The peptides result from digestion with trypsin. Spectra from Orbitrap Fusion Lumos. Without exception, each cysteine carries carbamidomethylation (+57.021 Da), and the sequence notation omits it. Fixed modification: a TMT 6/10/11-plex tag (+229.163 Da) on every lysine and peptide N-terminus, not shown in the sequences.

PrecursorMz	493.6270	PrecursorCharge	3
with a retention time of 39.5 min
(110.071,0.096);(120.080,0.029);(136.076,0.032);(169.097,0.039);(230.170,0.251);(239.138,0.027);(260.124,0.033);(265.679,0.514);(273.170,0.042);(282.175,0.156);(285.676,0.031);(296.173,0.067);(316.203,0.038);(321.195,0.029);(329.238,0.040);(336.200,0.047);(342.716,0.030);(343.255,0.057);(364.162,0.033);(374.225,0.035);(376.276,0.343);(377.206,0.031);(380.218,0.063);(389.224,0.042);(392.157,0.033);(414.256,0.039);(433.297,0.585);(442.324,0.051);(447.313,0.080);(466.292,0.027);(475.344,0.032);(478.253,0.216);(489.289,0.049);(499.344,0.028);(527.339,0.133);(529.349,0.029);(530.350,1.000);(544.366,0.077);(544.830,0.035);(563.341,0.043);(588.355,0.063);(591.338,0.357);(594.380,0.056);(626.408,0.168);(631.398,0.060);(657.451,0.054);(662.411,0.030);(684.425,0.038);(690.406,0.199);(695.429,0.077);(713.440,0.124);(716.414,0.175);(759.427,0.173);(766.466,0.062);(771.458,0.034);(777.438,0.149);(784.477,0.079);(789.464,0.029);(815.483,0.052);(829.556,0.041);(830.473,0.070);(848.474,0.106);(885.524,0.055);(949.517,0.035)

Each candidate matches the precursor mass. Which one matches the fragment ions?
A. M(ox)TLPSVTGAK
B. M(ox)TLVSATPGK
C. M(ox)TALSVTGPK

Chosen: B (M(ox)TLVSATPGK). The matched b and y ions number 5 for A, 14 for B and 9 for C.

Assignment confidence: confident, 99%
Identified fragments: 230.170 is intact tag; 260.124 is internal SAT; 265.679 is y3^2; 316.203 is y4^2; 342.716 is y5-H2O^2; 376.276 is y1; 377.206 is b1; 414.256 is b2-CH4SO; 433.297 is y2; 478.253 is b2; 527.339 is b3-CH4SO; 530.350 is y3; 563.341 is a3; 591.338 is b3; 626.408 is b4-CH4SO; 631.398 is y4; 662.411 is a4; 684.425 is y5-H2O; 690.406 is b4; 713.440 is b5-CH4SO; 759.427 is b5-H2O; 771.458 is y6-H2O; 777.438 is b5; 784.477 is b6-CH4SO; 789.464 is y6; 848.474 is b6; 885.524 is b7-CH4SO; 949.517 is b7